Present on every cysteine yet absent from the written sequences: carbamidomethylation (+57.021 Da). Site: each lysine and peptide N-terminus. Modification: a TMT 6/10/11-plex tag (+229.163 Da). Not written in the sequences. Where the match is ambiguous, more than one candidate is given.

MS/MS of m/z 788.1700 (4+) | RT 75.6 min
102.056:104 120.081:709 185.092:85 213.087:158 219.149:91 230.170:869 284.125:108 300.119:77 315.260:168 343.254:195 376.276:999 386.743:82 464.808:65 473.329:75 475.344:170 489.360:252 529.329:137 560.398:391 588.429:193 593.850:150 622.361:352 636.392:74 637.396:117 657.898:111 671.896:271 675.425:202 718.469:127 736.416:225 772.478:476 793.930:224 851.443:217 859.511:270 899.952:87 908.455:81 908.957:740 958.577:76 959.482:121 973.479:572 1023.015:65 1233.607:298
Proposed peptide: MKPIEEGVEDDDEVFVSPDALK
Confidence in the match: 0.99
Formula: C131[13C]12H228N27[15N]3O46S
Precursor error: +1.6 ppm
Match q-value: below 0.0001
Observed mass: 3148.651 Da
Residues whose order the peaks leave open: M1-K2, P3-I4
Assigned peaks: 376.276 [y1+], 489.360 [y2+], 560.398 [y3+], 675.425 [y4+], 772.478 [y5+], 386.743 [y5++], 859.511 [y6+], 958.577 [y7+], 718.469 [b2+], 464.808 [b4++], 529.329 [b5++], 593.850 [b6++], 622.361 [b7++], 671.896 [b8++], 736.416 [b9++], 793.930 [b10++], 851.443 [b11++], 908.957 [b12++], 973.479 [b13++], 1023.015 [b14++], 899.952 [b12-H2O++], 185.092 [internal SP], 213.087 [internal PD], 284.125 [internal PDA], 300.119 [internal SPD], 102.056 [imm E], 120.081 [imm F], 230.170 [whole tag]

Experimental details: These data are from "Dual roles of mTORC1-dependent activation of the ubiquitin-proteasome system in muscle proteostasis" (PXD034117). The sample comes from Mus musculus. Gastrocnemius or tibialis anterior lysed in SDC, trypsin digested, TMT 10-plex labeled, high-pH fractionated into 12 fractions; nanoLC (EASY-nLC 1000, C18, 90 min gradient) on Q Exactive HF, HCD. Sample details: material: skeletal muscle. The protein sample was treated with trypsin for digestion. These spectra were measured on Q Exactive HF.